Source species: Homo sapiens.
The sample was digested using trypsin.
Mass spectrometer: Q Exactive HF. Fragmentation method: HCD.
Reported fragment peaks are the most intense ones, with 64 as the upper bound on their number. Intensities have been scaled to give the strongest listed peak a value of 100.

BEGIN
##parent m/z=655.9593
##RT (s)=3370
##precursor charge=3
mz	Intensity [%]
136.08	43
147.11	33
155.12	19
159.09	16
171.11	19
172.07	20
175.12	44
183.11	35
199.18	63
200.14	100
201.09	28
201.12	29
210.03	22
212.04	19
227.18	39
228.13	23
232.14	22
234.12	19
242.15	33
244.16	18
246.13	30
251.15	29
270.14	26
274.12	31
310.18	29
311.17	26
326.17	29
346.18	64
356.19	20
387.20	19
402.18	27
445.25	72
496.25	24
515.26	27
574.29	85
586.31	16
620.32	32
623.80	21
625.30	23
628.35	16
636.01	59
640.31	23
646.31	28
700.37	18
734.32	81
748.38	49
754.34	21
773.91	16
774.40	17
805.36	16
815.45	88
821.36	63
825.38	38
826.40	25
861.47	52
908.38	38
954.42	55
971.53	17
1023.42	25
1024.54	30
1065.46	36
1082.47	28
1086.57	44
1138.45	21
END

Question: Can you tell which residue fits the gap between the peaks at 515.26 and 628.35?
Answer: The peaks are 113.09 apart, matching leucine or isoleucine (L/I) with residue mass 113.08.

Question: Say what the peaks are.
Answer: 175.12 [y1] | 232.14 [y2] | 346.18 [y3] | 445.25 [y4] | 574.29 [y5] | 734.32 [y6] | 821.36 [y7] | 908.38 [y8] | 1023.42 [y9] | 1138.45 [y10] | 242.15 [b3] | 402.18 [b4] | 515.26 [b5] | 628.35 [b6] | 387.20 [LC[Carbamidomethyl]L internal]

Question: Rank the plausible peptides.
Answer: GALC[Carbamidomethyl]LLAEDDSSC[Carbamidomethyl]EVNGR
Est. probability: 99%
Probably mixed in: NLQEAEEWYK/2 at m/z 655.31, with 147.11 [y1] | 228.13 [b2] | 310.18 [y2] | 356.19 [b3] | 496.25 [y3] | 625.30 [y4] | 754.34 [y5] | 825.38 [y6] | 954.42 [y7]